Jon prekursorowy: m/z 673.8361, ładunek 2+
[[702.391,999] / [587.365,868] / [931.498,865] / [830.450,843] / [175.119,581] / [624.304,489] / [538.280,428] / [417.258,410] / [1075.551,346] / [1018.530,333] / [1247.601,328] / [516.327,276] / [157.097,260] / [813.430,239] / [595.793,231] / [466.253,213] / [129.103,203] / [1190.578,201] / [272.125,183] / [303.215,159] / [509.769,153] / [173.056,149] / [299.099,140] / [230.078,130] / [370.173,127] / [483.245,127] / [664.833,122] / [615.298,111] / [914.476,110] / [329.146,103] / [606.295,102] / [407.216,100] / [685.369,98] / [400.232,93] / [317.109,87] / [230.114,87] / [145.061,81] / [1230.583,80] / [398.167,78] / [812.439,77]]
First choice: VGDGSTQDAVNKR
Posterior probability: 99%
Alternative assignments: nothing close
Formula: C53H91N19O22
Calculated monoisotopic mass: 1345.6586 Da
Precursor error: -0.7 ppm
Bond coverage: 12 of 12
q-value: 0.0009
Specificity: one end was not made by the enzyme
Residues the ladder does not order: none
Interpreted peaks: 702.391: y6; 587.365: y5; 931.498: y8; 830.450: y7; 175.119: y1; 624.304: y12 2+; 538.280: y10 2+; 417.258: y3; 1075.551: y10; 1018.530: y9; 1247.601: y12; 516.327: y4; 157.097: b2; 813.430: y7-NH3; 595.793: y11 2+; 466.253: y8 2+; 129.103: a2; 1190.578: y11; 272.125: b3; 303.215: y2; 509.769: y9 2+; 173.056: internal-GD; 230.078: internal-GDG; 664.833: precursor-H2O 2+; 615.298: y12-H2O 2+; 914.476: y8-NH3; 329.146: b4; 407.216: y7-NH3 2+; 685.369: y6-NH3; 400.232: y3-NH3; 317.109: internal-GDGS; 230.114: internal-TQ; 145.061: internal-GS; 1230.583: y12-NH3; 398.167: b5-H2O; 812.439: y7-H2O

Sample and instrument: The enzyme used for digestion was trypsin. Fragmentation: HCD.